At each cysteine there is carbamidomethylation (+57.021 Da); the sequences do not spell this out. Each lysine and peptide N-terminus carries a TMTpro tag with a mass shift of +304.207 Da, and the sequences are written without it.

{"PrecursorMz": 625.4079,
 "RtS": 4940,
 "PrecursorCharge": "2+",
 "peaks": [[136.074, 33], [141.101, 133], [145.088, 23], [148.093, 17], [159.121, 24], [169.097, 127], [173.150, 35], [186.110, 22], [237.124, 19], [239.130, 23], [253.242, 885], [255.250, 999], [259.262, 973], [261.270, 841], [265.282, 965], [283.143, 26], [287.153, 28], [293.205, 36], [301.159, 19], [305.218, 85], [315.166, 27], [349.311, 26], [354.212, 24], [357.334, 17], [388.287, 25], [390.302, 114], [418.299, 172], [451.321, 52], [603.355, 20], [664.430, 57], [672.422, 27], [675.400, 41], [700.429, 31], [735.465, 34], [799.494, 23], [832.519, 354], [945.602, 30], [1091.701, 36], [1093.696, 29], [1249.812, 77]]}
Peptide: IPAVGGK - 0.85; IPGAVGK - 0.05
Monoisotopic mass: 1248.8051 Da; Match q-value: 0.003; From protein: AT-rich interactive domain-containing protein 2 (Arid2, A0A9J7GVG3); Protein positions: 37-43; Taxon: Cricetulus griseus; Observed mass: 1248.801 Da; Order not shown by the fragments: V4-G6
Explained peaks under the best match: a1 (390.302); b1 (418.299); y1 (451.321); y4 (664.430); y5 (735.465); b6 (799.494); y6 (832.519); p (1249.812)

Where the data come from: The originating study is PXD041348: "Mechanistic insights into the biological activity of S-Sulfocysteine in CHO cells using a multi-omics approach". Derived from Cricetulus griseus. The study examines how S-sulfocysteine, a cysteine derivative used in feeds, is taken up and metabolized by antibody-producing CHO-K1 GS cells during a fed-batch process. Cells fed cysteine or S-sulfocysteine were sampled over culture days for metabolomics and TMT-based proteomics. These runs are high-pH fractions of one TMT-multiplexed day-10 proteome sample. The sample: run type: fraction series; strain: CHO-K1 GS; material: cells; extract: tryptic peptides, high pH reversed-phase fraction; fraction: fraction 4. Proteins were cut into peptides with trypsin. MS/MS acquired on timsTOF Pro.